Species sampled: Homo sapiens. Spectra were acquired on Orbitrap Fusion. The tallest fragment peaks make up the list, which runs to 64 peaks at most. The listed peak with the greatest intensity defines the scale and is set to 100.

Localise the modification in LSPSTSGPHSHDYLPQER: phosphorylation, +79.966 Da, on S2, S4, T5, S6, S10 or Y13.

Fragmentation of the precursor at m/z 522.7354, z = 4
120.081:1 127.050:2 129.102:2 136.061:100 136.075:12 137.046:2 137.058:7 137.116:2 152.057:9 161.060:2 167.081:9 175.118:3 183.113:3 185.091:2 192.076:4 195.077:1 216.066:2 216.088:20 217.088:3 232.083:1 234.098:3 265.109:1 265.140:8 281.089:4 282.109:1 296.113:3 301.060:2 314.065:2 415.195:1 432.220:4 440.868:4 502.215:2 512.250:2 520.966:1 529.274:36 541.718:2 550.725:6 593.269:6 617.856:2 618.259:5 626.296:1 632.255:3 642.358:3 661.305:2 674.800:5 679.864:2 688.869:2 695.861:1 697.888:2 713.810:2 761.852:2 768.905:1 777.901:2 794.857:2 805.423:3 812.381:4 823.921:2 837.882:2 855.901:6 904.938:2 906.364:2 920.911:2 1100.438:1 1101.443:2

Evidence: b2 at 281.089 and y15 2+ at 855.901. Fits S2. Does not fit S4. b2 at 281.089, y14 2+ at 812.381 and y15 2+ at 855.901 can be explained by S2 but not by T5. Modification at S2 explains b2 at 281.089, y14 2+ at 812.381 and y15 2+ at 855.901; modification at S6 does not. The location is S2: LS[Phospho]PSTSGPHSHDYLPQER.

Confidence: high
Fragment assignments: {"y1": 175.118, "y3": 432.220, "y4": 529.274, "y4 2+": 265.140, "y5": 642.358, "y6": 805.423, "y13 2+": 761.852, "y14 2+": 812.381, "y15 2+": 855.901, "b2": 281.089, "y3-NH3": 415.195, "y4-NH3": 512.250, "b2-H3PO4": 183.113, "b12-H3PO4 2+": 593.269, "b13-H3PO4 2+": 674.800, "imm Y": 136.075}